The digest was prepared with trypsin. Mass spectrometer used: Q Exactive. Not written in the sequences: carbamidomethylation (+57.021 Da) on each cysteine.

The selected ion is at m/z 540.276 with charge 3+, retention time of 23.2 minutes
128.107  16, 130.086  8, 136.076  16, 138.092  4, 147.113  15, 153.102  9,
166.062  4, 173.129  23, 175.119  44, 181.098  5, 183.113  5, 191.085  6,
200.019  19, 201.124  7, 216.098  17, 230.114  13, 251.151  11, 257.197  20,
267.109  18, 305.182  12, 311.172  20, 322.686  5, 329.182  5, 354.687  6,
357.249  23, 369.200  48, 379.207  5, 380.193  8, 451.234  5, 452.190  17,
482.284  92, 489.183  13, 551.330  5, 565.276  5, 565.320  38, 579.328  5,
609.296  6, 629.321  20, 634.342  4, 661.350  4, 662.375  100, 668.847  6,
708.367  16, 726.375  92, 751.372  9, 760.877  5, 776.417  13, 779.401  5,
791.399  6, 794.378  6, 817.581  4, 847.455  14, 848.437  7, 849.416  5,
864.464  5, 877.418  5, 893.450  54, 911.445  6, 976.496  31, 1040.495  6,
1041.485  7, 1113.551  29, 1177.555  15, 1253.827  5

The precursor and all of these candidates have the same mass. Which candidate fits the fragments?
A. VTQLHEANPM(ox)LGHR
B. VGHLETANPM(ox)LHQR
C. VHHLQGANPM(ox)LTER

Which one? A, VTQLHEANPM(ox)LGHR.

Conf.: 99%
Peak assignments: [(173.13, "a2"), (175.12, "y1"), (183.11, "b2-H2O"), (201.12, "b2"), (230.11, "internal TQ"), (251.15, "internal LH"), (267.11, "internal HE"), (311.17, "b3-H2O"), (329.18, "b3"), (354.69, "b6²⁺"), (369.20, "y3"), (379.21, "internal QLH"), (380.19, "internal LHE"), (451.23, "internal LHEA"), (452.19, "internal HEAN"), (482.28, "y4"), (551.33, "a5"), (565.32, "y5-CH4SO"), (579.33, "b5"), (629.32, "y5"), (662.38, "y6-CH4SO"), (708.37, "b6"), (726.38, "y6"), (751.37, "y13-H2O²⁺"), (776.42, "y7-CH4SO"), (779.40, "b7"), (847.46, "y8-CH4SO"), (893.45, "b8"), (911.45, "y8"), (976.50, "y9-CH4SO"), (1040.50, "y9"), (1113.55, "y10-CH4SO"), (1177.56, "y10")]